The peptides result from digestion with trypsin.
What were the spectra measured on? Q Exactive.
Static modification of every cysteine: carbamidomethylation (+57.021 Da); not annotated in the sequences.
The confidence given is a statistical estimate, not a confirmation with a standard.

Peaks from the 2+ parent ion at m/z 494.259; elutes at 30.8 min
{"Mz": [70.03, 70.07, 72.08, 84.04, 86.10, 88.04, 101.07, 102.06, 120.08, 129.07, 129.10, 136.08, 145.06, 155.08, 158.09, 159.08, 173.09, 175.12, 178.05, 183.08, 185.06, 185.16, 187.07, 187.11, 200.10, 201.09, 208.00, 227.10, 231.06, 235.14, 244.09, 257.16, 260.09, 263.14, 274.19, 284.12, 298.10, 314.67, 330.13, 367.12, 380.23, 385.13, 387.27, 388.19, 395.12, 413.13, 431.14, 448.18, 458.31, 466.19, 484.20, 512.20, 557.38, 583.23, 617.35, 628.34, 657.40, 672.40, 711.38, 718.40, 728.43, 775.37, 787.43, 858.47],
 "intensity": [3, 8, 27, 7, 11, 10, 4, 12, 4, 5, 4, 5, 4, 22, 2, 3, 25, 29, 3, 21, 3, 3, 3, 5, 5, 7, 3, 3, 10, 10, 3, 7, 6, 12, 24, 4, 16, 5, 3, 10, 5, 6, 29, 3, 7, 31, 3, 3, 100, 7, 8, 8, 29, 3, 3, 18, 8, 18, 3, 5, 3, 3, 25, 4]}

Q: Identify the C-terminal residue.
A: Arginine, written R.

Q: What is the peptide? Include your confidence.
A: EADDVAIVR (confident)

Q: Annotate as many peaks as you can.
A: 72.08 -> imm V; 84.04 -> imm E-H2O; 86.10 -> imm L/I; 88.04 -> imm D; 102.06 -> a1; 158.09 -> y1-NH3; 159.08 -> AD-CO internal; 173.09 -> a2; 175.12 -> y1; 183.08 -> b2-H2O; 187.07 -> AD internal; 201.09 -> b2; 231.06 -> DD internal; 257.16 -> y2-NH3; 274.19 -> y2; 298.10 -> b3-H2O; 330.13 -> DDV internal; 387.27 -> y3; 413.13 -> b4-H2O; 431.14 -> b4; 458.31 -> y4; 512.20 -> b5-H2O; 557.38 -> y5; 583.23 -> b6-H2O; 672.40 -> y6; 787.43 -> y7; 858.47 -> y8

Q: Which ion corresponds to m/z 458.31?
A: That peak, m/z 458.31, is y4: the last 4 residues (AIVR), charge 1+.

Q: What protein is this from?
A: Alpha-ketoglutarate decarboxylase (kgd, A0A9R0P5B5), residues 1139 to 1147.

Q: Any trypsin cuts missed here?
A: No site was missed.